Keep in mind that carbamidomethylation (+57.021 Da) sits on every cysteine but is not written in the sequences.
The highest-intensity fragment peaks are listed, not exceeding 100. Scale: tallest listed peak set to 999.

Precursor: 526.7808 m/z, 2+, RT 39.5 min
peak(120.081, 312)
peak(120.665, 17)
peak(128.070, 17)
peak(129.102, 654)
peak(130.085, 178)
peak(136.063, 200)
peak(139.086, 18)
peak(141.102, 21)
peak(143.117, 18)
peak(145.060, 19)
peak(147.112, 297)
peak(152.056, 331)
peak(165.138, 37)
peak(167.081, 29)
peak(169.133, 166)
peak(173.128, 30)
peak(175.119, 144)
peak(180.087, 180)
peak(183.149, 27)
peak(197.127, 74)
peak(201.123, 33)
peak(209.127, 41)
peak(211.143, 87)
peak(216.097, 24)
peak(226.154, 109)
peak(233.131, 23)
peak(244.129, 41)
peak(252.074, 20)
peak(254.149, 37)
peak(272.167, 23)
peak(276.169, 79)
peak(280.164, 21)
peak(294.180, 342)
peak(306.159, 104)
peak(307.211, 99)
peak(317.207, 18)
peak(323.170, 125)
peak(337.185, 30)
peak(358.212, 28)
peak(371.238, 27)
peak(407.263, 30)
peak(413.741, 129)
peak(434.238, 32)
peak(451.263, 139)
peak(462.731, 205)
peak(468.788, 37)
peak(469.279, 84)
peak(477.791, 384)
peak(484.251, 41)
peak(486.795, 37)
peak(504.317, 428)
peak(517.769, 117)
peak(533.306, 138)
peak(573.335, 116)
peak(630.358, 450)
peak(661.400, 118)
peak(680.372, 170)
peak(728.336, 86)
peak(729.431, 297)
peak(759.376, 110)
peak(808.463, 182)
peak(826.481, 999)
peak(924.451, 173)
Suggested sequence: KPVGS(+79.97)PLFK [99%]
Molecular formula: C47H78N11O14P; Share of listed intensity explained: 76%; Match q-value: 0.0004; Protein match: PHD finger protein 3 (PHF3, Q92576); Measured neutral mass: 1051.547 Da; Peptide ends: one end was not made by the enzyme; Order taken from the database: G4-S5
Peak identities: y8-H3PO4 (826.48), y1-H2O (129.10), y6-H3PO4 (630.36), y4 (504.32), precursor-H3PO4^2 (477.79), y2 (294.18), immonium F (120.08), y7-H3PO4 (729.43), y1 (147.11), y8^2 (462.73), b8-H3PO4 (808.46), y1-NH3 (130.09), y8 (924.45), int(PV-CO) (169.13), b5-H3PO4 (451.26), y8-H3PO4^2 (413.74), b7-H3PO4 (661.40), precursor-H2O^2 (517.77), y5-H3PO4 (573.34), b7 (759.38), b2 (226.15), b3-H2O (307.21), int(PL) (211.14), y6 (728.34), y2-H2O (276.17), int(PV) (197.13), b2-NH3 (209.13), int(PVG) (254.15), y3 (407.26), int(PLF) (358.21), int(PL-CO) (183.15)

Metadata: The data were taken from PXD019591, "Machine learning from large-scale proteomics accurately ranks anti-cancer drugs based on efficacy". The sample was prepared from Homo sapiens. Experimental condition: material: cancer cell line. The protease here was trypsin. Data were collected on Q Exactive Plus.